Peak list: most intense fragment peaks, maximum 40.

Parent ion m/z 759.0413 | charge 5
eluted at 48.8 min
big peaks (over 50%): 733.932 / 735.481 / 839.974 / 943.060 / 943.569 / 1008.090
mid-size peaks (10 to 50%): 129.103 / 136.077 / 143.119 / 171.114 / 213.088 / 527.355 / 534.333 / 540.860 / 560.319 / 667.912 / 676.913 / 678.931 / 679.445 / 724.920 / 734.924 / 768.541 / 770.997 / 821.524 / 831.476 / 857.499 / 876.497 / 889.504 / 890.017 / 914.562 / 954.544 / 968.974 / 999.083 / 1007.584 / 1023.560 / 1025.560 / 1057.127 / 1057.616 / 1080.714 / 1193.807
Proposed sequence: LGEGKIKEVILATNPDVEGDATALYLAQLIKPLGLK (confidence 90%)
Modified residues: none
Molecular formula: C173H292N42O52
Monoisotopic mass: 3790.1496 Da
Explained intensity: 84%
Bonds covered: 17 of 35
Protein match: Recombination protein RecR (recR, A0A1M6HTX5)
Residues whose order the peaks leave open: L1-G2, E3-V9, L11-T13, P15-D16, D20-A21, A27-L29, I30-K31, P32-K36
Fragment annotation:
| m/z | ion |
|---|---|
| 527.355 | y5+ |
| 768.541 | y7+ +IK |
| 1080.714 | y10+ +AQL |
| 540.860 | y10++ |
| 1193.807 | y11+ +L |
| 678.931 | y12++ +Y |
| 735.481 | y13++ +L |
| 770.997 | y14++ +A |
| 821.524 | y15++ +T |
| 914.562 | y17++ +DA |
| 943.060 | y18++ +G |
| 1007.584 | y19++ +E |
| 1057.127 | y20++ +V |
| 171.114 | b2+ +LG |
| 954.544 | b9+ |
| 534.333 | b10++ +I |
| 676.913 | b13++ +LAT |
| 733.932 | b14++ +N |
| 839.974 | b16++ +PD |
| 560.319 | b16+++ |
| 889.504 | b17++ +V |
| 129.103 | y1-H2O+ |
| 999.083 | y19-NH3++ |
| 667.912 | b13-H2O++ |
| 724.920 | b14-H2O++ |
| 143.119 | a2+ |
| 213.088 | internal PD |
| 136.077 | immonium Y |
| 943.569 | y18++ iso1 |
| 1008.090 | y19++ iso1 |

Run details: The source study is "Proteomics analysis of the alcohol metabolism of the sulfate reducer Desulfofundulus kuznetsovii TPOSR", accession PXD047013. The sample was obtained from Desulfofundulus sp. TPOSR. Sample conditions: strain: TPOSR (DSM 110707); genome: GCF_011393055.1; material: cells; treatment: lactate (20 mM) as electron donor; time: mid-exponential phase. For digestion, trypsin was used. Instrument: Orbitrap Exploris 480; fragmentation: HCD.